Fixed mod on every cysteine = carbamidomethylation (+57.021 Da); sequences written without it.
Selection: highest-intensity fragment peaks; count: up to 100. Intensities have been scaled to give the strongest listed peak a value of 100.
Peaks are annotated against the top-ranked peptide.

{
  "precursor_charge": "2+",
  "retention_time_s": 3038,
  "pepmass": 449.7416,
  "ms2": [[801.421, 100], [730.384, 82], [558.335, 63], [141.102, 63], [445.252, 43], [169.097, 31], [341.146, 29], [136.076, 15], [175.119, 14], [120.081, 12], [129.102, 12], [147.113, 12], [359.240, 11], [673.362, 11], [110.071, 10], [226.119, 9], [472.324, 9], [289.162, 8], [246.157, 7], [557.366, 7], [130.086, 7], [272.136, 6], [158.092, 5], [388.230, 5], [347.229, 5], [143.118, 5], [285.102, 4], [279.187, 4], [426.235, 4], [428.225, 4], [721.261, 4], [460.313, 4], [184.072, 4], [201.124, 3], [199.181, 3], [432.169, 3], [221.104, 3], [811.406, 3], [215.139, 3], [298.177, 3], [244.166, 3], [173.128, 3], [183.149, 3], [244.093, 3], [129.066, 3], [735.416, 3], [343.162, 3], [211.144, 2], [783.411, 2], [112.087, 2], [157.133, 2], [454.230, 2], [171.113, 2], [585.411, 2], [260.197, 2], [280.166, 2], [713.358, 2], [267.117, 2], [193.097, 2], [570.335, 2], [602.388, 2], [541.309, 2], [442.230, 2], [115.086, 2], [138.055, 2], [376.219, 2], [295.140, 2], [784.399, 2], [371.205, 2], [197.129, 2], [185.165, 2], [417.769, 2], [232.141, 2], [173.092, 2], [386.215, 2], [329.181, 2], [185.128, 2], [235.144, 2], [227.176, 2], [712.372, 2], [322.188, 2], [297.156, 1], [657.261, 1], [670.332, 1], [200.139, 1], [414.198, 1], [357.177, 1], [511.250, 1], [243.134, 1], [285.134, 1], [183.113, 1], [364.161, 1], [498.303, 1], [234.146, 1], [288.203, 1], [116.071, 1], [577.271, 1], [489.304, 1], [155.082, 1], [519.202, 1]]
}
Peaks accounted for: 175.12 -> y1+, 232.14 -> y2+, 289.16 -> y3+, 388.23 -> y4+, 445.25 -> y5+, 558.34 -> y6+, 673.36 -> y7+, 730.38 -> y8+, 801.42 -> y9+, 169.10 -> b2+, 226.12 -> b3+, 341.15 -> b4+, 454.23 -> b5+, 511.25 -> b6+, 158.09 -> y1-NH3+, 272.14 -> y3-NH3+, 371.21 -> y4-NH3+, 428.23 -> y5-NH3+, 541.31 -> y6-NH3+, 712.37 -> y8-H2O+, 713.36 -> y8-NH3+, 783.41 -> y9-H2O+, 784.40 -> y9-NH3+, 141.10 -> a2+, 426.24 -> a5+, 129.07 -> internal AG, 143.12 -> internal IG-CO, 171.11 -> internal IG, 244.09 -> internal AGD, 343.16 -> internal GDIG, 357.18 -> internal AGDI, 112.09 -> immonium R-NH3
Likeliest peptide: PAGDIGVGGR
P(correct): 0.99
Formula: C37H63N13O13
Backbone bonds with an ion: 9 of 9
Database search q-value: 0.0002
Source protein: Glutamate dehydrogenase (GQ588_12140, A0A857DL77)
Location: 162-171
Taxon: Dehalobacter restrictus

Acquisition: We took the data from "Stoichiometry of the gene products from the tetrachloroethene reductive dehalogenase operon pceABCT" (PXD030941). Species sampled: Dehalobacter restrictus. Proteins were cut into peptides with trypsin. Instrument and fragmentation method: Orbitrap Exploris 480, HCD.